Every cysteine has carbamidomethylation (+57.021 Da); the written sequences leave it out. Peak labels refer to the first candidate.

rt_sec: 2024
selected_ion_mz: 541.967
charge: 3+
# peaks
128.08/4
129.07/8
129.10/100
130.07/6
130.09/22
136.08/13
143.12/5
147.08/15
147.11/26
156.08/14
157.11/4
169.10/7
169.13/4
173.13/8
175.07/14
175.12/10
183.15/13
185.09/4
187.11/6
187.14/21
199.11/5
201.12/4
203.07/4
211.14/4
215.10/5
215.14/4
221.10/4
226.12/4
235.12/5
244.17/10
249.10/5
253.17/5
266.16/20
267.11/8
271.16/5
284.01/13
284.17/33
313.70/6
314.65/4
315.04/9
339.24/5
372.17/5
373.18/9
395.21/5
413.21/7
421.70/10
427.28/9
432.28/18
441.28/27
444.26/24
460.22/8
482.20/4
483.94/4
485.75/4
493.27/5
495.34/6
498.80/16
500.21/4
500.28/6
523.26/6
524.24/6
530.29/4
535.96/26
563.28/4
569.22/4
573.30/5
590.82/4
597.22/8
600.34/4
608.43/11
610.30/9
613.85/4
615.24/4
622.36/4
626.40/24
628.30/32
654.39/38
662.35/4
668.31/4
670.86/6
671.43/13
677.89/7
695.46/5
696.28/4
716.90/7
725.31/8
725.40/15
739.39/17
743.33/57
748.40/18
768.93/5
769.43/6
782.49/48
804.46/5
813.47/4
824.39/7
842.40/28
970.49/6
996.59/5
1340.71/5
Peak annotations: 129.10 = y(1)-H2O; 130.09 = y(1)-NH3; 147.08 = a(2); 147.11 = y(1); 173.13 = internal SL-CO; 175.07 = b(2); 183.15 = internal PI-CO; 187.11 = internal VD-CO; 201.12 = internal SL; 203.07 = internal DS; 211.14 = internal PI; 215.10 = internal VD; 249.10 = internal EH-H2O; 266.16 = y(2)-H2O; 267.11 = internal EH; 271.16 = b(5)++; 284.17 = y(2); 314.65 = y(5)++; 339.24 = internal PIK; 372.17 = y(6)++; 395.21 = y(3)-H2O; 413.21 = y(3); 421.70 = y(7)++; 432.28 = b(8)-H2O++; 441.28 = b(8)++; 444.26 = b(4); 482.20 = internal SQEH; 485.75 = y(8)++; 495.34 = internal RPIK; 498.80 = b(9)++; 523.26 = y(4)-H2O; 524.24 = y(4)-NH3; 535.96 = precursor-H2O+++; 590.82 = y(10)++; 610.30 = y(5)-H2O; 626.40 = a(6); 628.30 = y(5); 654.39 = b(6); 662.35 = b(12)-NH3++; 670.86 = b(12)++; 716.90 = y(12)-NH3++; 739.39 = b(13)++; 743.33 = y(6); 768.93 = y(13)++; 769.43 = y(13)++ isotope; 782.49 = b(7); 824.39 = y(7)-H2O; 842.40 = y(7); 970.49 = y(8); 996.59 = b(9); 1340.71 = b(12)
Proposed peptide: SSLRPIKVDSQEHK
Confidence: 99%
Matched intensity: 69%
Cleavages seen: 11 of 13
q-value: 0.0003
Source protein: Beta-crystallin B2 (CRYBB2, P43320)
Position in protein: 95-108
Species: Homo sapiens
Neutral mass: 1622.879 Da

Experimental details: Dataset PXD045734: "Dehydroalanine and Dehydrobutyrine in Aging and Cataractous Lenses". Origin (species): Homo sapiens. Conditions of this sample: material: lens fiber cells; extract: urea-insoluble fraction; lens region: cortex. The enzyme used for digestion was trypsin. Which instrument and fragmentation? Q Exactive and HCD.